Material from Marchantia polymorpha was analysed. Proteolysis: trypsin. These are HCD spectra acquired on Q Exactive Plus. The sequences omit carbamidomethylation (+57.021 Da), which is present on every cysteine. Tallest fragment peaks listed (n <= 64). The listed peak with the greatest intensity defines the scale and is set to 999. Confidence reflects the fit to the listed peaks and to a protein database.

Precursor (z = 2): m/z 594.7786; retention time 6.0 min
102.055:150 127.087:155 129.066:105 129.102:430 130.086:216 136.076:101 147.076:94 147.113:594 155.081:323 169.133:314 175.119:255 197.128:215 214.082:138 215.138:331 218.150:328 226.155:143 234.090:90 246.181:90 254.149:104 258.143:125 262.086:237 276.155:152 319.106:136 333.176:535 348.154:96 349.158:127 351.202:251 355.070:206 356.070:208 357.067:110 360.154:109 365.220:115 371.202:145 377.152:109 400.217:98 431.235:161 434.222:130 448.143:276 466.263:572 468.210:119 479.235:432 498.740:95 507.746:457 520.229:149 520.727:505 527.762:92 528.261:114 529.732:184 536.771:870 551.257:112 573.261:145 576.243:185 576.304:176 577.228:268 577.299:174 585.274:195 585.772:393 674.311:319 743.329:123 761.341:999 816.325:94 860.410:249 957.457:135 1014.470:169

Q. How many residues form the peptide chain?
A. Residue count: 12.

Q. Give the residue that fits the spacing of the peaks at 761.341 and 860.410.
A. The difference is 99.069, which corresponds to valine (V), residue mass 99.068.

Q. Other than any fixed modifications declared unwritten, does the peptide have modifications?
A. Nope.

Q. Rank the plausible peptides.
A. {"SSGPVSTSDSHK": 0.99}

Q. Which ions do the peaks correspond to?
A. 129.102: y1-H2O; 130.086: y1-NH3; 147.076: a2; 147.113: y1; 214.082: b3-H2O; 254.149: int(GPV); 371.202: y3; 479.235: y9^2; 498.740: y10-H2O^2; 507.746: y10^2; 551.257: y11^2; 573.261: y5; 585.772: parent-H2O^2; 674.311: y6; 743.329: y7-H2O; 761.341: y7; 860.410: y8; 957.457: y9

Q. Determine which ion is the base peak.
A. For m/z 761.341, the assignment is y7: the last 7 residues (STSDSHK), charge 1+.

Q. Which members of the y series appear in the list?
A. y1, y3, y5, y6, y7, y8, y9, y10 and y11.

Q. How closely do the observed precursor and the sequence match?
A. Calc. m/z 594.7782, error +0.7 ppm.

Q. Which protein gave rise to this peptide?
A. Proton pump-interactor 1 (AXG93_4280s1100, A0A176WN40), residues 524 to 535.